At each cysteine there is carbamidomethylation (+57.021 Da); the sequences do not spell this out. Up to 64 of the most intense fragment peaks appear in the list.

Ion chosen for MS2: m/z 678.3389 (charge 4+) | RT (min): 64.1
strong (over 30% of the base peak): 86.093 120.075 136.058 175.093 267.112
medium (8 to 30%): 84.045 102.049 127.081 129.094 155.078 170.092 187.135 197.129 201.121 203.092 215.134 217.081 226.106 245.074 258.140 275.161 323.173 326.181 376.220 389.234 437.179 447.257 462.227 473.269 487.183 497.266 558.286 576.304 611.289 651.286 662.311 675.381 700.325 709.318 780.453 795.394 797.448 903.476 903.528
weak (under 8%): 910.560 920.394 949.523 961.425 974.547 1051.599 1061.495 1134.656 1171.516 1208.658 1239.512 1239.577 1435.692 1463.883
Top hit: AMTLFWQHGYEATSLADLVEATGAK
Posterior probability: 0.90
Explained intensity: 29%
Backbone bonds with an ion: 9 of 24
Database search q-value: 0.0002
Fragment matches: 84.045 [Imm-E-H2O], 175.093 [a2], 201.121 [y2-NH3], 203.092 [b2], 215.134 [y5-H2O^2+], 258.140 [y3-NH3], 275.161 [y3], 376.220 [y4], 447.257 [y5], 558.286 [y6-H2O], 576.304 [y6], 675.381 [y7], 709.318 [b12-H2O^2+], 903.476 [y9], 974.547 [y10], 1435.692 [b12]

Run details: Proteolysis: trypsin.